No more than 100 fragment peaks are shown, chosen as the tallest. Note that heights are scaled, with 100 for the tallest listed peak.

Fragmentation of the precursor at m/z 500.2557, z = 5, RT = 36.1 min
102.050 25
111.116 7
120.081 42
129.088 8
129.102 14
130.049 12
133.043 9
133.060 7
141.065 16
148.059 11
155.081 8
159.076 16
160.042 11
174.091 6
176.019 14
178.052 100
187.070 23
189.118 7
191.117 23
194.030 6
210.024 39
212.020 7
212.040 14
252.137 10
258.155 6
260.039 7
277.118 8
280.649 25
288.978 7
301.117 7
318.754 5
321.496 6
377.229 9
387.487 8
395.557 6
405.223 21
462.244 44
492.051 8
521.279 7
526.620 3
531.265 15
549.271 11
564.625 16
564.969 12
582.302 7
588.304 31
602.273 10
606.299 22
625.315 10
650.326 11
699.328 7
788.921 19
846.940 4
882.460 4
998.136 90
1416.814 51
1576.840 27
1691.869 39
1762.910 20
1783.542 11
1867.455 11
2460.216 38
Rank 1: RTFGSGEADC[+57.0215]GLRPLFEKKSLE
Conf.: strong, 90%
PTMs: carbamidomethylation on C10; Elemental formula: C108H173N31O35S; Monoisotopic mass: 2496.2431 Da; Explained intensity: 39%; Bond coverage: 10 of 21; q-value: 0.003; Species: Homo sapiens; Residues whose order the peaks leave open: R1-T2, G11-L21
What each peak is: 148.059 = y1, 1416.814 = y12, 1576.840 = y13, 788.921 = y13(2+), 1691.869 = y14, 564.625 = y14(3+), 1762.910 = y15, 588.304 = y15(3+), 650.326 = y17(3+), 258.155 = b2, 405.223 = b3, 462.244 = b4, 549.271 = b5, 606.299 = b6, 130.049 = y1-18, 531.265 = b5-18, 377.229 = a3, 521.279 = a5, 120.081 = F immonium, 133.043 = C(cam) immonium

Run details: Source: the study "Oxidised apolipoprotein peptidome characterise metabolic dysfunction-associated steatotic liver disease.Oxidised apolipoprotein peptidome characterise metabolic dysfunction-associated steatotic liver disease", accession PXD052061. The analysed material came from Homo sapiens. Recorded for this sample: material: serum. Digestion: none; peptides measured without protease treatment. Note that the instrument was Q Exactive.